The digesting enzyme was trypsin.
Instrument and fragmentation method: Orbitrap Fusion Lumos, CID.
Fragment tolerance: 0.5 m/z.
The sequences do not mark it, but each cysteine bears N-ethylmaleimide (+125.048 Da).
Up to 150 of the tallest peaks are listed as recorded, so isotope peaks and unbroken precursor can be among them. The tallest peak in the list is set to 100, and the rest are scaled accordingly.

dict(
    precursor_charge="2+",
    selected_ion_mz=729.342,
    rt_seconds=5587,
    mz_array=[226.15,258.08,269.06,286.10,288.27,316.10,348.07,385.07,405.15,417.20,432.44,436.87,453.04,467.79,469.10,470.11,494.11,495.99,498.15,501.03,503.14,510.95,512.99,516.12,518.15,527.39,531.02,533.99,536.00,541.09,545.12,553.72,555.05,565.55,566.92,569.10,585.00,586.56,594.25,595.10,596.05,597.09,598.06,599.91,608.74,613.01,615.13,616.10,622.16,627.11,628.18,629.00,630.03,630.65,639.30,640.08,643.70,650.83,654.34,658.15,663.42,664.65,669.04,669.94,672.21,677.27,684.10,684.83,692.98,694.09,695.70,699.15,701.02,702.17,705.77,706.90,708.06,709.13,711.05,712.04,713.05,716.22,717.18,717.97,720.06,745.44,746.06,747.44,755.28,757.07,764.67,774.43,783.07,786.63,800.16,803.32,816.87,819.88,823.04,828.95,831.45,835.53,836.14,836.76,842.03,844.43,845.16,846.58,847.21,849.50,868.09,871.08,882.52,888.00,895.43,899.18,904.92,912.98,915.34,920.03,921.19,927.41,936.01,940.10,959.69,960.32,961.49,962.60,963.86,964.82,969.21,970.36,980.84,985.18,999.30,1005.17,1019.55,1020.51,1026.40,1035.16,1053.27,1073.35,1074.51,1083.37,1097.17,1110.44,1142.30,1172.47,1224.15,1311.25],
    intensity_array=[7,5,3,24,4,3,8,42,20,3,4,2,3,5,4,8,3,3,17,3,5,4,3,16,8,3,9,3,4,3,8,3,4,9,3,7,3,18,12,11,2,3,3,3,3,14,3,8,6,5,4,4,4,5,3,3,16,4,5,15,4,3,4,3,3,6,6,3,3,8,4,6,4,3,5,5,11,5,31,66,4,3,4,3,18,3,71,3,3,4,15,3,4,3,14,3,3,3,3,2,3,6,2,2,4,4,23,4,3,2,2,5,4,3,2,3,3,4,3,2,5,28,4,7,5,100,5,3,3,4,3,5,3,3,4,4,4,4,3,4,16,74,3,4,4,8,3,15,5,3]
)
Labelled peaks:
| m/z | ion |
|---|---|
| 348.07 | y4 |
| 405.15 | y5 +G |
| 518.15 | y6 +L |
| 746.06 | y7 +C |
| 845.16 | y8 +V |
| 960.32 | y9 +D |
| 1073.35 | y10 +L |
| 1172.47 | y11 +V |
| 586.56 | y11++ |
| 286.10 | b2 +GC |
| 385.07 | b3 +V |
| 498.15 | b4 +L |
| 613.01 | b5 +D |
| 712.04 | b6 +V |
| 1053.27 | b8 +CL |
| 1110.44 | b9 +G |
| 470.11 | a4 |
| 720.06 | parent-H2O++ |
| 713.05 | b6 isotope |
| 961.49 | y9 isotope |
| 1074.51 | y10 isotope |
Possible sequences:
1) GCVLDVCLGGGSK	almost certain, 99%
Modifications: only the fixed ones
Elemental formula: C61H100N16O21S2
Theoretical neutral mass: 1456.6690 Da
Matched intensity: 47%
Cleavages seen: 8 of 12
Measured neutral mass: 1456.669 Da
Order not shown by the fragments: G1-C2, G10-K13